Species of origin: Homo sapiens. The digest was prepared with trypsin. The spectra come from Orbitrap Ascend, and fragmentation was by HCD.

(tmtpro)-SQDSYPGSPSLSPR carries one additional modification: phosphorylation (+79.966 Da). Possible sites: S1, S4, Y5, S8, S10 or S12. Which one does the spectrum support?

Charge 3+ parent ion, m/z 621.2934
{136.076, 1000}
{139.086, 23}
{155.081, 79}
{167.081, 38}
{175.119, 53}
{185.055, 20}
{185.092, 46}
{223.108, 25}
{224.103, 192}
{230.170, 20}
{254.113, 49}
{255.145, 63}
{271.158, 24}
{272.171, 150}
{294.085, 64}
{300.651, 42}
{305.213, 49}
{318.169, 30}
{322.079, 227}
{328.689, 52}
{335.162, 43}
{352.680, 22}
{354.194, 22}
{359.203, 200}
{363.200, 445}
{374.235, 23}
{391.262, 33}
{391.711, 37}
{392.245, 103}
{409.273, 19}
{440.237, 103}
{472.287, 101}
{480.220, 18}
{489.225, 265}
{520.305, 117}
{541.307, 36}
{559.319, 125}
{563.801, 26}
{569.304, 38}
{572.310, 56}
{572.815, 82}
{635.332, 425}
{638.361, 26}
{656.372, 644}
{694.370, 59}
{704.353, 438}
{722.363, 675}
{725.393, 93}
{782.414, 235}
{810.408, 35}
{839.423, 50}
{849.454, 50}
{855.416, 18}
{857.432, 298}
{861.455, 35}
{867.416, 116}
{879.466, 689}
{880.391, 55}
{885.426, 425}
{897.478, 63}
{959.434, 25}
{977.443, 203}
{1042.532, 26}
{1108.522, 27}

A modification at S8 accounts for y6++ at 328.689, y5+ at 559.319 and y6+ at 656.372, whereas one at S10 does not. The observation of y9++ at 489.225, b5+ at 885.426 and y9+ at 977.443 is consistent with S8 and inconsistent with Y5. Checked against y9++ at 489.225, b4+ at 722.363 and b5+ at 885.426: S8 fits, no fit for S4. Modified at S8: (tmtpro)-SQDSYPGS(ph)PSLSPR.

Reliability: 99%
Identified fragments: 136.076 [Imm-Y] | 155.081 [int. PG] | 167.081 [int. PS-H2O] | 175.119 [y1+] | 185.092 [int. PS] | 255.145 [y2-NH3+] | 271.158 [y5-H2O++] | 272.171 [y2+] | 305.213 [whole tag] | 322.079 [int. PGS(ph)] | 328.689 [y6++] | 359.203 [y3+] | 363.200 [y7-H3PO4++] | 391.711 [y8-H3PO4++] | 392.245 [b1+] | 440.237 [y9-H3PO4++] | 472.287 [y4+] | 480.220 [y9-H2O++] | 489.225 [y9++] | 520.305 [b2+] | 541.307 [y5-H2O+] | 559.319 [y5+] | 635.332 [b3+] | 638.361 [y6-H2O+] | 656.372 [y6+] | 694.370 [a4+] | 704.353 [b4-H2O+] | 722.363 [b4+] | 725.393 [y7-H3PO4+] | 782.414 [y8-H3PO4+] | 857.432 [a5+] | 867.416 [b5-H2O+] | 879.466 [y9-H3PO4+] | 880.391 [y8+] | 885.426 [b5+] | 959.434 [y9-H2O+] | 977.443 [y9+] | 1042.532 [y10-H3PO4+] | 1108.522 [b8-H3PO4+]